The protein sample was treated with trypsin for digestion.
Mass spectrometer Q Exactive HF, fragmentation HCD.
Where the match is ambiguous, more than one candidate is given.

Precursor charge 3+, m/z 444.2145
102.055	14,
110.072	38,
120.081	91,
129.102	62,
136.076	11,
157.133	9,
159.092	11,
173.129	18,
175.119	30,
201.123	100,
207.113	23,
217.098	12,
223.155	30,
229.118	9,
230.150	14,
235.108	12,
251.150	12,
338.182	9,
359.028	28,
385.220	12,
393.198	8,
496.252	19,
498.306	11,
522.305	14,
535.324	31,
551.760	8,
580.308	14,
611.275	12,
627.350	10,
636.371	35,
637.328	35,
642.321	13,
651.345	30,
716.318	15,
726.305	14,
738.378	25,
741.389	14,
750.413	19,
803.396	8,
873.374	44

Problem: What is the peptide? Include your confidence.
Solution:
#1 DITKFDDGTYR, very high

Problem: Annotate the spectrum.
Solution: {"120.081": "F immonium", "136.076": "Y immonium", "175.119": "y1", "201.123": "a2", "229.118": "b2", "338.182": "y2", "496.252": "y4", "551.760": "y9++", "611.275": "y5", "726.305": "y6", "873.374": "y7"}

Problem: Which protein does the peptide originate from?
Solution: Titin (Ttn, A2ASS6), residues 33419 to 33429.

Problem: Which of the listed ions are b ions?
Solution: b2.

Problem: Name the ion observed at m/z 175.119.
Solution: It is y1 at m/z 175.119: the last residue (R), charge 1+.